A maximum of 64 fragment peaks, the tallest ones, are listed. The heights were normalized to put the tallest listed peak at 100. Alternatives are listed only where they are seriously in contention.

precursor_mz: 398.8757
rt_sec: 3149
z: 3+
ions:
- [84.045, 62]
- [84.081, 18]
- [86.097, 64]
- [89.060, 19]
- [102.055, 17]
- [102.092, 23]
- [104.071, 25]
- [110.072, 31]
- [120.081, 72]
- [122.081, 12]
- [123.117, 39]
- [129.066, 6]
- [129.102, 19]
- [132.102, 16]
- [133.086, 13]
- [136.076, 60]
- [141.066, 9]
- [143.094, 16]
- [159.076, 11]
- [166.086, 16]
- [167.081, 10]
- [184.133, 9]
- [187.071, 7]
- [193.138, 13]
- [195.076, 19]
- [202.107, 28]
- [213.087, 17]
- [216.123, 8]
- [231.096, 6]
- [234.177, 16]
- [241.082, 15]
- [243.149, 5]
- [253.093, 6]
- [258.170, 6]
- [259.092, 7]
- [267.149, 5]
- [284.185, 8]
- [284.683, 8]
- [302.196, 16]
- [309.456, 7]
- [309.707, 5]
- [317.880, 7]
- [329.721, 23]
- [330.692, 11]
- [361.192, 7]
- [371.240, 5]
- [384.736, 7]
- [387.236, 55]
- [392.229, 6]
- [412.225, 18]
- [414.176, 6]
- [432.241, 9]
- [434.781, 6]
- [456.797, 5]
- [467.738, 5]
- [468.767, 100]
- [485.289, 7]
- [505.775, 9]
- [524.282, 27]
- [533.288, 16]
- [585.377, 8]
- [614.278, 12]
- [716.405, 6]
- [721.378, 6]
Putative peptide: EEYDRLRTL, 0.99
Monoisotopic mass: 1193.6041 Da | Precursor mass error: +1.0 ppm | Protein: Rho-related GTP-binding protein RhoG (RHOG, P84095) | Residues: 62-70 | Species: Homo sapiens | Order taken from the database: R5-T8
What each peak is:
m/z 468.767: y7 2+
m/z 86.097: imm(L/I)
m/z 84.045: imm(E-H2O)
m/z 136.076: imm(Y)
m/z 387.236: y6 2+
m/z 524.282: y8-H2O 2+
m/z 329.721: y5 2+
m/z 102.055: a1
m/z 132.102: y1
m/z 533.288: y8 2+
m/z 241.082: b2-H2O
m/z 259.092: b2
m/z 231.096: a2
m/z 371.240: y3-H2O

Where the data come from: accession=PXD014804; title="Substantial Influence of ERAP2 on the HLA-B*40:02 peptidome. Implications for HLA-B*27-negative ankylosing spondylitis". Derived from Homo sapiens. Undigested sample; no protease applied. Fragmentation by HCD; spectra measured on Q Exactive.